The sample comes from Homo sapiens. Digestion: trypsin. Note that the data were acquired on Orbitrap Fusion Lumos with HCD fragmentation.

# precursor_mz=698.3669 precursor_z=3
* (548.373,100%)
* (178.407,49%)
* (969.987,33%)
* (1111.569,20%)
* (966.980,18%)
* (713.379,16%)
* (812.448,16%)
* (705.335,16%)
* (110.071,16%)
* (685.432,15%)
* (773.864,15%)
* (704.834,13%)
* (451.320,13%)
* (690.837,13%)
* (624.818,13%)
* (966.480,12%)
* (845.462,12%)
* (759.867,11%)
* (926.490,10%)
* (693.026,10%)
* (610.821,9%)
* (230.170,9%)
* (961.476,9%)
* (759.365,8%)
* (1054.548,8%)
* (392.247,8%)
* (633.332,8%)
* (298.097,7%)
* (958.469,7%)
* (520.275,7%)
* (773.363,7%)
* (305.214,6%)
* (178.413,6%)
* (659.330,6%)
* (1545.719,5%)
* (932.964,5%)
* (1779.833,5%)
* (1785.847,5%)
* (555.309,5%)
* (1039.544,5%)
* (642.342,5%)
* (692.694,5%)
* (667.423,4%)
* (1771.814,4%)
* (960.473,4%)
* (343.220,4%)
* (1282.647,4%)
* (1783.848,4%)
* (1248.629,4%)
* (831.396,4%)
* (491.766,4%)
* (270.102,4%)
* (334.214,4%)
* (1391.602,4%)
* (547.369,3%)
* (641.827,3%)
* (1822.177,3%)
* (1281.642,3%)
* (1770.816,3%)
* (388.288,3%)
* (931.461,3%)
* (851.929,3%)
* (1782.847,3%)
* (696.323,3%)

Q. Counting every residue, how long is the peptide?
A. Its length is 13 residues.

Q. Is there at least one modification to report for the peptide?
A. Yes, this peptide carries a TMTpro tag on the N-terminus, carbamidomethylation on C10 and a TMTpro tag on K13.

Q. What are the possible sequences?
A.
1. (tmtpro)-SYSAVNQGHC(cam)HPK(tmtpro) (secure, 99%)

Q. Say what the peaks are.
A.
y1: 451.320
y2: 548.373
y3: 685.432
y3(2+): 343.220
y4: 845.462
y5(2+): 491.766
y6: 1039.544
y6(2+): 520.275
y8: 1281.642
b1: 392.247
b2: 555.309
b3: 642.342
b4: 713.379
b5: 812.448
b6: 926.490
b7: 1054.548
b8: 1111.569
b9: 1248.629
b9(2+): 624.818
b10(2+): 704.834
b11: 1545.719
b11(2+): 773.363
y3-18: 667.423
b10-17(2+): 696.323
precursor-17(3+): 692.694
int(HC(cam)-28): 270.102
int(HC(cam)): 298.097
immonium H: 110.071
tag ion: 305.214
precursor-17(3+) M+1: 693.026
b10(2+) M+1: 705.335
y8 M+1: 1282.647

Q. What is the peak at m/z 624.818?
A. The signal at m/z 624.818 corresponds to b9(2+), namely the first 9 residues (SYSAVNQGH), charge 2+.